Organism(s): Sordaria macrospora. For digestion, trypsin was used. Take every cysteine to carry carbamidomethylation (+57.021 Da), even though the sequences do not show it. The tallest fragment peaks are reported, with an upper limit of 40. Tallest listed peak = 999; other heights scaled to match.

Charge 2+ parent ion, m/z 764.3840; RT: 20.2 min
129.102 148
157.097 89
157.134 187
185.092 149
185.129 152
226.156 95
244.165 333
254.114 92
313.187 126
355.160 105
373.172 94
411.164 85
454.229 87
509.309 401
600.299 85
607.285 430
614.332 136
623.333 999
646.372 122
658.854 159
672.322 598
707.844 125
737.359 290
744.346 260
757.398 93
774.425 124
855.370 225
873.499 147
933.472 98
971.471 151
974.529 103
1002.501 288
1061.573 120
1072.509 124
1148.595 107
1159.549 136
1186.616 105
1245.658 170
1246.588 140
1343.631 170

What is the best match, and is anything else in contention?
IAPSSTVQHPVS(+79.97)PK
Probability correct: 0.99

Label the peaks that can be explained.
ion	m/z
y1-H2O	129.10
int(PS-CO)	157.10
a2	157.13
int(PS)	185.09
b2	185.13
y2-H2O	226.16
y2	244.17
y3-H3PO4	313.19
int(PSST)	373.17
y3	411.16
y5-H3PO4	509.31
int(PSSTVQ)	600.30
y5	607.29
y12-H3PO4^2	623.33
y6-H3PO4	646.37
y13-H3PO4^2	658.85
y12^2	672.32
y13^2	707.84
y6	744.35
y7-H3PO4	774.43
y7-NH3	855.37
y8-H3PO4	873.50
y8	971.47
y10-H3PO4	1061.57
y9	1072.51
y11-H3PO4	1148.60
y10	1159.55
b12-H3PO4	1186.62
y12-H3PO4	1245.66
y11	1246.59
y12	1343.63

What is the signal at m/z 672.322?
The ion y12^2 accounts for m/z 672.322: the last 12 residues (PSSTVQHPVSPK), charge 2+.

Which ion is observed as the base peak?
Peak m/z 623.333 -> y12-H3PO4^2: the last 12 residues (PSSTVQHPVSPK), charge 2+ after loss of phosphoric acid.